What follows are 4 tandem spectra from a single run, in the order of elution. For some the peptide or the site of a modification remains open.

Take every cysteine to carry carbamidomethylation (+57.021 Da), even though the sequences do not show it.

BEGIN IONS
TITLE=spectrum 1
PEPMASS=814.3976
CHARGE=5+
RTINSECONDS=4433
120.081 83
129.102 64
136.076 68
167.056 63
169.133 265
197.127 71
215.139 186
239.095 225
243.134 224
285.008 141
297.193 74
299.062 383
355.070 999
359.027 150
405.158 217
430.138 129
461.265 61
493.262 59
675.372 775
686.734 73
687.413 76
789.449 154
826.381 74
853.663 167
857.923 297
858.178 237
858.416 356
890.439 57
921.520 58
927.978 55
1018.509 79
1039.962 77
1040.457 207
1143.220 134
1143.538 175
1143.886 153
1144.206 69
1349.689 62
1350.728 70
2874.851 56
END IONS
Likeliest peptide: IESNPVPGGTYSALCIKDEEKPCGDPPSFPHTILQGR selected as M+1
Reliability: possible
Next best: IESN(deam)PVPGGTYSALCIKDEEKPCGDPPSFPHTILQGR (unlikely)
The 1 Da shift has two readings: isotope or deamidation.
Interpreted peaks under the best match: F immonium at 120.081, Y immonium at 136.076, a2+ at 215.139, b2+ at 243.134, int. PCGD at 430.138, y8++ at 461.265, y12++ at 675.372, y6+ at 687.413, y8+ at 921.520, y18++ at 1018.509, y31+++ at 1143.220

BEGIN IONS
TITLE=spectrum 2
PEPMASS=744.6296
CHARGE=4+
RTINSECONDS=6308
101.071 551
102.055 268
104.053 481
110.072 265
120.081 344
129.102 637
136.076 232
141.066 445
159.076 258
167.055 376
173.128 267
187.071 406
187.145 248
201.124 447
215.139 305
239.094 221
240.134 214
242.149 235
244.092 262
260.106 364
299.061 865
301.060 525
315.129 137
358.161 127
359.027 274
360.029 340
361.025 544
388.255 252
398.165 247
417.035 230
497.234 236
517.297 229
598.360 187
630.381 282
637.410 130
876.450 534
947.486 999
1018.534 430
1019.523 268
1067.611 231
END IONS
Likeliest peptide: ADQTVLTEDEKKELENLAAMDLELQK selected as M+1
Reliability: probable
Next best: none in contention
Interpreted peaks: Q immonium at 101.071, E immonium at 102.055, M immonium at 104.053, y1-H2O+ at 129.102, a2+ at 159.076, b2+ at 187.071, b3+ at 315.129, int. DLE at 358.161, y3+ at 388.255, b4-H2O+ at 398.165, b5-H2O+ at 497.234, y4+ at 517.297, y5+ at 630.381, y7+ at 876.450, y8+ at 947.486

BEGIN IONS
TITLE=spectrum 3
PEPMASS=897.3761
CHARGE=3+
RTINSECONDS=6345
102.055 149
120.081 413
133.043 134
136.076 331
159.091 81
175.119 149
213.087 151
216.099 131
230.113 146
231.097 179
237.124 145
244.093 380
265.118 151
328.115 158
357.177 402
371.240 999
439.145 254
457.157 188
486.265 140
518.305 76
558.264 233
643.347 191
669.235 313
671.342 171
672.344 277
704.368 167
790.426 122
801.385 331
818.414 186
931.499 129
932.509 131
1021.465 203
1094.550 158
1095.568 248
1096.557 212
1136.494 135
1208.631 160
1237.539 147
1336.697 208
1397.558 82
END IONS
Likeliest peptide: (pyro)-QDTEETITYTQCTDGYEWDPVR
Reliability: confident
Next best: none in contention
Interpreted peaks: E immonium at 102.055, C(cam) immonium at 133.043, Y immonium at 136.076, W immonium at 159.091, y1+ at 175.119, int. DP at 213.087, int. TQ at 230.113, int. TE at 231.097, int. TY-CO at 237.124, int. TY at 265.118, b3+ at 328.115, y3+ at 371.240, b4-H2O+ at 439.145, b4+ at 457.157, y4+ at 486.265, b6-H2O+ at 669.235, y5+ at 672.344, y6+ at 801.385, y8+ at 1021.465, y9+ at 1136.494, y10+ at 1237.539, y11+ at 1397.558

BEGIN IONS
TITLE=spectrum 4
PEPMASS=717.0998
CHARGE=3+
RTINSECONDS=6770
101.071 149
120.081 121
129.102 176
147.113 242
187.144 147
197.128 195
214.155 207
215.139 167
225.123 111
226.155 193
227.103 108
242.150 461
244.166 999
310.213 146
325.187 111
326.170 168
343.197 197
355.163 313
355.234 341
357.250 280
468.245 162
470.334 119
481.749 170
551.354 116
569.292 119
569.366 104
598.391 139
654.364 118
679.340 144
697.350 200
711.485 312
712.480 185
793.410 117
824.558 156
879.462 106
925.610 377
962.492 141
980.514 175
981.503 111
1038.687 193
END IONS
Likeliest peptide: QLTPEQLSTLLTLLQLLPK
Reliability: confident
Next best: none in contention
Interpreted peaks: a1+ at 101.071, y1-H2O+ at 129.102, y1+ at 147.113, int. LT-CO at 187.144, int. LT-H2O at 197.128, a2+ at 214.155, int. LT at 215.139, b2-NH3+ at 225.123, y2-H2O+ at 226.155, int. PE at 227.103, b2+ at 242.150, y2+ at 244.166, b3-H2O+ at 325.187, b3-NH3+ at 326.170, b3+ at 343.197, int. PEQ at 355.163, int. LLQ at 355.234, y3+ at 357.250, int. PEQL at 468.245, y4+ at 470.334, b5+ at 569.292, y5+ at 598.391, b6-H2O+ at 679.340, b6+ at 697.350, b7-NH3+ at 793.410, y7+ at 824.558, b8-H2O+ at 879.462, y8+ at 925.610, y9+ at 1038.687

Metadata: The sample analysed here came from Homo sapiens. Experimental condition: material: cerebrospinal fluid; method: label-free nanoLC-MS/MS, Q Exactive DDA Top12. The method of fragmentation was HCD.